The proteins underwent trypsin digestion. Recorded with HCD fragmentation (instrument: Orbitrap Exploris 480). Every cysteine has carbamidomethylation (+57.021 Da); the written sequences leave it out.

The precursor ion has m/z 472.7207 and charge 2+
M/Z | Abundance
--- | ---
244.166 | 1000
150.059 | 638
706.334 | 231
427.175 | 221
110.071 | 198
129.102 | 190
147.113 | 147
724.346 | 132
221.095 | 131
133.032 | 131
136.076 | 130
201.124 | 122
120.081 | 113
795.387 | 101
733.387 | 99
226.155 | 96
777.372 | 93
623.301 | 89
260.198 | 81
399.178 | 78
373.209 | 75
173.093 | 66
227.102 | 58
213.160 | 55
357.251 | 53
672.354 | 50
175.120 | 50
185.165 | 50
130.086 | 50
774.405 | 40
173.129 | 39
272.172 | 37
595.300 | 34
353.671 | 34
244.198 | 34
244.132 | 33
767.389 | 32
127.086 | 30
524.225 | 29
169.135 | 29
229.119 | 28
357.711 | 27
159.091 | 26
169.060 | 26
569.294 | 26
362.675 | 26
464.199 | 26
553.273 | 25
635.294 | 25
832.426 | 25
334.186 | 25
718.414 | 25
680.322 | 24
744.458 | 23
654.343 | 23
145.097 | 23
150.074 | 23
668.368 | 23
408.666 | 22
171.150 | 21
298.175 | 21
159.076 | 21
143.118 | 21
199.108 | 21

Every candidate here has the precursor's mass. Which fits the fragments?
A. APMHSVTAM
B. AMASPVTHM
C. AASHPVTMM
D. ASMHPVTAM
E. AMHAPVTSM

Final answer: D, ASMHPVTAM.

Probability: 0.99
Ions assigned:
m/z 110.071: imm H
m/z 150.059: y1+
m/z 159.076: b2+
m/z 221.095: y2+
m/z 298.175: int(PVT)
m/z 334.186: int(HPV)
m/z 353.671: b7-H2O++
m/z 362.675: b7++
m/z 399.178: a4+
m/z 427.175: b4+
m/z 464.199: prec-NH3++
m/z 524.225: b5+
m/z 595.300: a6+
m/z 623.301: b6+
m/z 706.334: b7-H2O+
m/z 724.346: b7+
m/z 767.389: a8+
m/z 777.372: b8-H2O+
m/z 795.387: b8+